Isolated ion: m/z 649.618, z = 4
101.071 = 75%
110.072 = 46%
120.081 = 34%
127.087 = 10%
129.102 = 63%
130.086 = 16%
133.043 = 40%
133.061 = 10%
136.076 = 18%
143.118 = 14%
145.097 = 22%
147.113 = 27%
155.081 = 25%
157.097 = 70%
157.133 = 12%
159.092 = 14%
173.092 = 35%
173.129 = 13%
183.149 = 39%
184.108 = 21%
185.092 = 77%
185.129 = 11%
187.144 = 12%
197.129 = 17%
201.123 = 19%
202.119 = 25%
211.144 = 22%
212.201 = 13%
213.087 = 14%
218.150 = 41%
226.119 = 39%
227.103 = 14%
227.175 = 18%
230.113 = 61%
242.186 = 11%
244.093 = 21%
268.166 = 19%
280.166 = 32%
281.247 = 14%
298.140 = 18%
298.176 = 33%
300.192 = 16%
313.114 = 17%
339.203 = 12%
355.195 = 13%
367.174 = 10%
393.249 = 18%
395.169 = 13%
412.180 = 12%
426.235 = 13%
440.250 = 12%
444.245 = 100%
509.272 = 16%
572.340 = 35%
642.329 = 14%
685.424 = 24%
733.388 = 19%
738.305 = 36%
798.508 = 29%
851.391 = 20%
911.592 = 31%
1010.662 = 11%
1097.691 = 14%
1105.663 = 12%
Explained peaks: 147.113 -> y1 +K, 218.150 -> y2 +A, 444.245 -> y4 +PE, 572.340 -> y5 +K, 685.424 -> y6 +L, 798.508 -> y7 +L, 911.592 -> y8 +L, 1010.662 -> y9 +V, 1097.691 -> y10 +S, 230.113 -> b2 +[+57.0215]-AT, 440.250 -> b4 +PL, 129.102 -> y1-H2O, 130.086 -> y1-NH3, 201.123 -> y2-NH3, 426.235 -> y4-H2O, 509.272 -> b5-H2O, 101.071 -> a1, 202.119 -> a2, 280.166 -> PLS-H2O internal, 298.140 -> PEA internal, 298.176 -> PLS internal, 300.192 -> SVL internal, 355.195 -> KPE internal, 642.329 -> PLSLC[+57.0215]A internal, 133.043 -> imm C(cam)
Best hit: [+57.0215]-ATPLSLC[+57.0215]ALTAVDQSVLLLKPEAK
Probability correct: 40%
Observed mass: 2594.443 Da

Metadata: This one is from Rattus norvegicus. Experimental condition: method: nanoLC-MS/MS, data-dependent acquisition, label-free. The proteins had been digested by trypsin.